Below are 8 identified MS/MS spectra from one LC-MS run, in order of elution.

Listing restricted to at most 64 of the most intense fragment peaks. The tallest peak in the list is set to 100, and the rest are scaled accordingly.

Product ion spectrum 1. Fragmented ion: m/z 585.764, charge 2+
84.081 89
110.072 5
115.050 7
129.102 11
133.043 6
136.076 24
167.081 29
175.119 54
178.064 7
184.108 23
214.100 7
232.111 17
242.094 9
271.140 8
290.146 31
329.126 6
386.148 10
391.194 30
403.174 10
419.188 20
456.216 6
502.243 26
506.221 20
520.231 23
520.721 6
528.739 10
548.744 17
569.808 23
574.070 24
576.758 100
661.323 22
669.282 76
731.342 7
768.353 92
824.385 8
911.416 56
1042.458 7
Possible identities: {"QMSYK(+114.04)EDR": "confident"}
Backbone bonds with an ion: 7 of 7
Protein's organism: Mus musculus
Precursor neutral mass: 1169.513 Da
Peak labels:
576.758,precursor-H2O++
911.416,y6
175.119,y1
290.146,y2
136.076,Imm-Y
661.323,y4
419.188,y3
232.111,a2
242.094,b2-H2O
824.385,y5
1042.458,y7
456.216,y6++
329.126,b3-H2O

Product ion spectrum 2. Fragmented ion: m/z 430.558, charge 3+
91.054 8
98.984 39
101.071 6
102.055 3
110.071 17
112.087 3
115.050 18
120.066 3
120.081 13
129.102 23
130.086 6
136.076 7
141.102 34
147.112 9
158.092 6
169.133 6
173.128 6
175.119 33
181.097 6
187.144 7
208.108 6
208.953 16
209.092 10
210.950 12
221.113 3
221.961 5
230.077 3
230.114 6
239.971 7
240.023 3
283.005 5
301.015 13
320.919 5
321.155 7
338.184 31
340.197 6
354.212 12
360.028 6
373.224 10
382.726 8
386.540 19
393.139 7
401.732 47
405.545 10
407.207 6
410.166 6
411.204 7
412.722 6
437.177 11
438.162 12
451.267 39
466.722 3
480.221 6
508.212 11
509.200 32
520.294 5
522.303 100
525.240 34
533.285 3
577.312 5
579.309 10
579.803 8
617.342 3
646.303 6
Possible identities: {"QPDNAK(+114.04)ALYR": "confident"}
Backbone bonds with an ion: 5 of 9
Protein's organism: Mus musculus
Precursor neutral mass: 1288.652 Da
Peak labels:
522.303,y4
451.267,y3
175.119,y1
509.200,b5-NH3
338.184,y2
438.162,b4-NH3
508.212,b5-H2O
437.177,b4-H2O
209.092,b2-NH3
382.726,y5++
321.155,y2-NH3
136.076,Imm-Y
411.204,b7-H2O++
101.071,a1
158.092,y1-NH3
208.108,b2-H2O
112.087,Imm-R-NH3

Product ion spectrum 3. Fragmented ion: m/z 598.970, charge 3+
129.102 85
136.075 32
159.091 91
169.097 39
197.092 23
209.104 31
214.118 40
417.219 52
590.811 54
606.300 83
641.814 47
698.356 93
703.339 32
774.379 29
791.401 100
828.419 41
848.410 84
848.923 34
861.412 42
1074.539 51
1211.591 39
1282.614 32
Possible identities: {"VNWLAHNVSK(+114.04)DNRQ": "confident"}
Backbone bonds with an ion: 9 of 13
Precursor neutral mass: 1793.888 Da
Peak labels:
791.401,y12++
698.356,y11++
159.091,Imm-W
848.410,y13++
606.300,y9++
417.219,y3
1074.539,y8
641.814,y10++
861.412,y6
214.118,b2
1211.591,y9
1282.614,y10
209.104,internal AH
774.379,y5
197.092,b2-NH3

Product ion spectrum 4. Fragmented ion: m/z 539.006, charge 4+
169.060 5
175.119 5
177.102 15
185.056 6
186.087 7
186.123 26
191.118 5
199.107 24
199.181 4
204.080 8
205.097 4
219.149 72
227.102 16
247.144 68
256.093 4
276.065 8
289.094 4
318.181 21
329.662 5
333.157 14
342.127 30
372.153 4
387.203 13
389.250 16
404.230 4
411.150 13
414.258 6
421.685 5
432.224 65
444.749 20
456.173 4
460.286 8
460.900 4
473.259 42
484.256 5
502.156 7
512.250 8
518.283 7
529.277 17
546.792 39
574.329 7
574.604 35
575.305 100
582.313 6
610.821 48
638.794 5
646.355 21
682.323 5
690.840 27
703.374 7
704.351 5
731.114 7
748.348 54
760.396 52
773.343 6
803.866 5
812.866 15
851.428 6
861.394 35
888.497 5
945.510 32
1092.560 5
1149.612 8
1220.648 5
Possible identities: {"VFANPEDC(+57.02)AGFGKGENAK(+114.04)K": "probable"}
Backbone bonds with an ion: 16 of 18
Protein's organism: Mus musculus
Precursor neutral mass: 2151.995 Da
Peak labels:
575.305,y10++
219.149,a2
247.144,b2
432.224,b4
748.348,y13++
760.396,y6
610.821,y11++
473.259,y8++
546.792,y9++
861.394,y15++
574.604,y15+++
945.510,y8
342.127,internal PED
690.840,y12++
186.123,internal GK
199.107,internal PE-CO
318.181,b3
444.749,y7++
529.277,b5
227.102,internal PE
389.250,y2
177.102,internal GF-CO
812.866,y14++
333.157,internal FAN
1149.612,y10
512.250,b5-NH3
276.065,internal DC(+57.02)
460.286,y3
703.374,y5
186.087,internal AN
574.329,y4
502.156,internal PEDC(+57.02)
773.343,b7
1220.648,y11
682.323,y12-NH3++
888.497,y7
803.866,y14-H2O++
289.094,internal C(+57.02)AG
460.900,y12+++
372.153,internal GENA
404.230,a4
205.097,internal GF
456.173,internal NPED

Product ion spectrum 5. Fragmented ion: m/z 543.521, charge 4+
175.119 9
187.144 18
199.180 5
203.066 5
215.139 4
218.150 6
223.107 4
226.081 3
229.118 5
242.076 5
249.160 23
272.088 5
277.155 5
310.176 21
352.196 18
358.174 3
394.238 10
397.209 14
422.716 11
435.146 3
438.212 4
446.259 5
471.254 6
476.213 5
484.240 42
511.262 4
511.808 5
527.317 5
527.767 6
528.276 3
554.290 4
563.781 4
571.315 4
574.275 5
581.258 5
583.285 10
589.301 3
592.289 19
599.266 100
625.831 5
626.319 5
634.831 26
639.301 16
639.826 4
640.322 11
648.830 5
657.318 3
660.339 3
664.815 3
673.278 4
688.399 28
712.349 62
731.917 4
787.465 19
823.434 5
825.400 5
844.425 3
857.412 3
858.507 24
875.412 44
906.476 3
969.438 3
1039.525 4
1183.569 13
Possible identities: {"TIHGSK(+114.04)SVDSGIYLDSSYK": "confident"}
Backbone bonds with an ion: 11 of 18
Protein's organism: Mus musculus
Precursor neutral mass: 2170.055 Da
Peak labels:
599.266,y5
712.349,y6
875.412,y7
484.240,y4
249.160,internal IY-CO
310.176,y2
592.289,b11++
187.144,a2
352.196,b3
397.209,y3
1183.569,b11
640.322,b12-NH3++
583.285,b11-H2O++
581.258,y5-H2O
648.830,b12++
229.118,internal LD
277.155,internal IY
203.066,internal DS
438.212,y7++
639.826,b12-H2O++
563.781,b10++
1039.525,b9
215.139,b2
511.262,b9-H2O++
844.425,b15++
664.815,y12-H2O++
906.476,b8-H2O
857.412,y7-H2O

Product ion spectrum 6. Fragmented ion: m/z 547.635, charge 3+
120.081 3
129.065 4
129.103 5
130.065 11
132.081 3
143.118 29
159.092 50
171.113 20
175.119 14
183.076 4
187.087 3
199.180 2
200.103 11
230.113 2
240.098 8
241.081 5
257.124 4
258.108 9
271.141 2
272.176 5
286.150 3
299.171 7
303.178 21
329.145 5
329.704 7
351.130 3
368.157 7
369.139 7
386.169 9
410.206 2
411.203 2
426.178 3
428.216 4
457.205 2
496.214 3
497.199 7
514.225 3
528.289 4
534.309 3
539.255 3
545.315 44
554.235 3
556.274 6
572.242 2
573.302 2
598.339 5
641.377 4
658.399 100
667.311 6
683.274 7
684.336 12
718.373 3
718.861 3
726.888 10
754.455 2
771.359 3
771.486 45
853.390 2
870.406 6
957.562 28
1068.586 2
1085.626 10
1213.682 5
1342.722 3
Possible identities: {"VAQEQQWILK(+114.04)QR": "confident"}
Backbone bonds with an ion: 10 of 11
Protein's organism: Mus musculus
Precursor neutral mass: 1639.883 Da
Peak labels:
658.399,y4
159.092,Imm-W
771.486,y5
545.315,y3
143.118,a2
957.562,y6
303.178,y2
171.113,b2
175.119,y1
684.336,b6
200.103,internal AQ
1085.626,y7
726.888,y10-H2O++
386.169,internal QEQ
258.108,internal QE
240.098,internal QE-H2O
368.157,internal QEQ-H2O
329.704,y4++
299.171,b3
870.406,b7
667.311,b6-NH3
556.274,b5
329.145,internal AQE
1213.682,y8
641.377,y4-NH3
257.124,internal QQ
428.216,b4
528.289,y3-NH3
514.225,internal QEQQ
286.150,y2-NH3
1342.722,y9
754.455,y5-NH3
410.206,b4-H2O
457.205,internal AQEQ
572.242,internal EQQW
1068.586,y7-NH3
230.113,internal QE-CO
853.390,b7-NH3

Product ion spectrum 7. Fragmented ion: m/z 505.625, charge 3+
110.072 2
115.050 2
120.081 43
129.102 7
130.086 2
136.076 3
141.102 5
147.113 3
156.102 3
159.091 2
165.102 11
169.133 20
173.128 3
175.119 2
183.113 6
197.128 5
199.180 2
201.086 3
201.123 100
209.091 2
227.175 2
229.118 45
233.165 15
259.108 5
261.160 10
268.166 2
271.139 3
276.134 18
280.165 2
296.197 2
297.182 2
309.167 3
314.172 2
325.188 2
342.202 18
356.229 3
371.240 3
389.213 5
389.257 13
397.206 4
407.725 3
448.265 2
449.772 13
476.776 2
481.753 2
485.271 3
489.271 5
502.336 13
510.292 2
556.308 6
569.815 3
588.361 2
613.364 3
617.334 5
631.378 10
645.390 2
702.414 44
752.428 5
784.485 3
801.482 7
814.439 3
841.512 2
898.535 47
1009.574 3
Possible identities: {"DLLFQPVAELK(+114.04)K": "confident"}
Backbone bonds with an ion: 9 of 11
Protein's organism: Mus musculus
Precursor neutral mass: 1513.853 Da
Peak labels:
201.123,a2
898.535,y7
229.118,b2
702.414,y5
120.081,Imm-F
169.133,internal PV-CO
342.202,b3
276.134,internal FQ
233.165,internal LF-CO
449.772,y7++
502.336,y3
261.160,internal LF
631.378,y4
129.102,y1-H2O
801.482,y6
556.308,internal AELK(+114.04)
752.428,internal PVAELK(+114.04)
489.271,b4
197.128,internal PV
617.334,b5
397.206,internal PVAE
356.229,internal LK(+114.04)
1009.574,y8-NH3
147.113,y1
371.240,y2-H2O
485.271,internal ELK(+114.04)
613.364,y4-H2O
201.086,internal AE
199.180,internal LL-CO
268.166,internal PVA
325.188,internal QPV
510.292,internal PVAEL
227.175,internal LL
314.172,internal AEL
130.086,y1-NH3

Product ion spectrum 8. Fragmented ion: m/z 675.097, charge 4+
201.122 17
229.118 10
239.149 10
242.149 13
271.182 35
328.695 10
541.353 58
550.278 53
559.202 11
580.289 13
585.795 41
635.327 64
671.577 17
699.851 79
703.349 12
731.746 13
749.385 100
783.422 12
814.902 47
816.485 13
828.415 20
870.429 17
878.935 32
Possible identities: {"SAQDK(+114.04)ALLQMVEVAGAAEDDPLRR": "probable"}
Backbone bonds with an ion: 10 of 23
Protein's organism: Mus musculus
Precursor neutral mass: 2696.359 Da
Peak labels:
749.385,y14++
699.851,y13++
635.327,y12++
541.353,y4
550.278,y10++
814.902,y15++
585.795,y11++
271.182,y4++
878.935,y16++
828.415,b7
201.122,internal VE-CO
870.429,y16-NH3++
242.149,internal LQ
328.695,y5++
229.118,internal VE

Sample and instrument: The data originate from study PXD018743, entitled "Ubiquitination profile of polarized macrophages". Taxonomy: Mus musculus. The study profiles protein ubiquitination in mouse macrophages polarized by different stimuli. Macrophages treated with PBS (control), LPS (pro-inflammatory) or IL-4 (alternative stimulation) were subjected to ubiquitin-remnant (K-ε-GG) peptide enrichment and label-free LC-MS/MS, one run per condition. Urea lysis, DTT reduction, iodoacetamide alkylation, trypsin digestion, C18 desalting, K-ε-GG antibody enrichment (PTMScan); nanoLC on 30 cm C18 column, Q Exactive Plus data-dependent top 10, positive mode. The sample: material: macrophages; treatment: lipopolysaccharide; extract: K-ε-GG ubiquitin remnant peptide enrichment. Digest: trypsin. Tandem mass spectra were obtained by HCD.